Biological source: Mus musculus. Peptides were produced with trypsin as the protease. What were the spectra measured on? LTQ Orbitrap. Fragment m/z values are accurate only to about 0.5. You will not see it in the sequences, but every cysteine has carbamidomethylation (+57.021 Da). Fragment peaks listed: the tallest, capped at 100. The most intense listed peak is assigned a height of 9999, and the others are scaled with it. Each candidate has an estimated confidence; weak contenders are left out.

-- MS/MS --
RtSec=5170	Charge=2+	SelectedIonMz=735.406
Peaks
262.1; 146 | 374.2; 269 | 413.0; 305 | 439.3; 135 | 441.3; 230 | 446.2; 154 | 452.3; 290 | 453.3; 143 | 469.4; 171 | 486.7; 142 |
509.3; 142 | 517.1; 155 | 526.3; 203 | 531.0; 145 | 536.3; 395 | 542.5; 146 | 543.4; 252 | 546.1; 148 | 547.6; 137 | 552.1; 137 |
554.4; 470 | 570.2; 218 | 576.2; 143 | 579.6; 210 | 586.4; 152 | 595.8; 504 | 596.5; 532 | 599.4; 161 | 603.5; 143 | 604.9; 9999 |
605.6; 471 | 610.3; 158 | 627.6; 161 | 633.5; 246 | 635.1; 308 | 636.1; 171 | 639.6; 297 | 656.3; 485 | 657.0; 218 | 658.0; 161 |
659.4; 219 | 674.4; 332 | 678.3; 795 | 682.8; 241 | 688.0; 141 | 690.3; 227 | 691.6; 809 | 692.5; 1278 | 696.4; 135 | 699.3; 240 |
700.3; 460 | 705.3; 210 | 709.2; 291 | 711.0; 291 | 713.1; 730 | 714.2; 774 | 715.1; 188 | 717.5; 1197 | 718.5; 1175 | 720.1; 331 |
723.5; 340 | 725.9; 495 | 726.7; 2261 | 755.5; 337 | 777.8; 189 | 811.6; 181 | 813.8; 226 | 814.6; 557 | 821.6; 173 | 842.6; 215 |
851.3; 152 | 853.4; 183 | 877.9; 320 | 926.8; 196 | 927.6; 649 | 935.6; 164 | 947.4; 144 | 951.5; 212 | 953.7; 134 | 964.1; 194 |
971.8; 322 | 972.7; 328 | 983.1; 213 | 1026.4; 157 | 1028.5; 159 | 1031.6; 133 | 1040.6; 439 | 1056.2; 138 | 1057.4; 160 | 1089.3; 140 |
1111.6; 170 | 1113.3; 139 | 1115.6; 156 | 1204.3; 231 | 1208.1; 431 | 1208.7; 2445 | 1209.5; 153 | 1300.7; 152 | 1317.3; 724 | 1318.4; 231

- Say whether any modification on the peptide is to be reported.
  Yes, this peptide has a heavy SILAC label on K13.

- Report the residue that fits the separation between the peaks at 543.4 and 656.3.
  Observed 112.9, residue mass 113.1, matched to leucine or isoleucine (L/I).

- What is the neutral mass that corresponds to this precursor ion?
  (m/z − 1.00728) × 2 = 1468.797 Da.

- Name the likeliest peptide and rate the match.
  NFPALLNTGEFLK(+6) (99%)

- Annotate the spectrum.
  700.3: y(6)
927.6: y(8)
1040.6: y(9)
1208.7: y(11)
604.9: y(11)^2+
543.4: b(5)
656.3: b(6)
526.3: b(5)-NH3
726.7: parent-H2O^2+
1209.5: y(11) M+1